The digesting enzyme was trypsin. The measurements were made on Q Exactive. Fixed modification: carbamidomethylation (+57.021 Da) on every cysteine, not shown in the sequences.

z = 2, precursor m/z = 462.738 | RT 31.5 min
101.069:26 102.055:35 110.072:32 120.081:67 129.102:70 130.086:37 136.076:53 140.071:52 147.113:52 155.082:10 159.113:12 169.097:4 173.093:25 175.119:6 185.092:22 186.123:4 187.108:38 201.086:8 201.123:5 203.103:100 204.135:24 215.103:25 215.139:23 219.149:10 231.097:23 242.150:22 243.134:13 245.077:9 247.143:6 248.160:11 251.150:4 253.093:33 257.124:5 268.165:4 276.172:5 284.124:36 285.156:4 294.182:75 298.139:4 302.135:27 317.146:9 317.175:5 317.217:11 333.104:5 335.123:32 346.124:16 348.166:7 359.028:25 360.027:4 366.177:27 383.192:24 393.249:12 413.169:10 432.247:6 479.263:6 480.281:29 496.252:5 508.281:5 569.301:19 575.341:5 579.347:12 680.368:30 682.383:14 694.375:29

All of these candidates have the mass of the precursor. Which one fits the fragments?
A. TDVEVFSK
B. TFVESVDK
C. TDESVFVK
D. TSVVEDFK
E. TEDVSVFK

TEDVSVFK, listed as E.

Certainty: near certain, 99%
Peak assignments: 102.055 = imm(E) | 120.081 = imm(F) | 129.102 = y1-H2O | 130.086 = y1-NH3 | 147.113 = y1 | 203.103 = a2 | 231.097 = b2 | 276.172 = y2-H2O | 284.124 = internal-DVS-H2O | 294.182 = y2 | 302.135 = internal-DVS | 346.124 = b3 | 393.249 = y3 | 480.281 = y4 | 579.347 = y5 | 694.375 = y6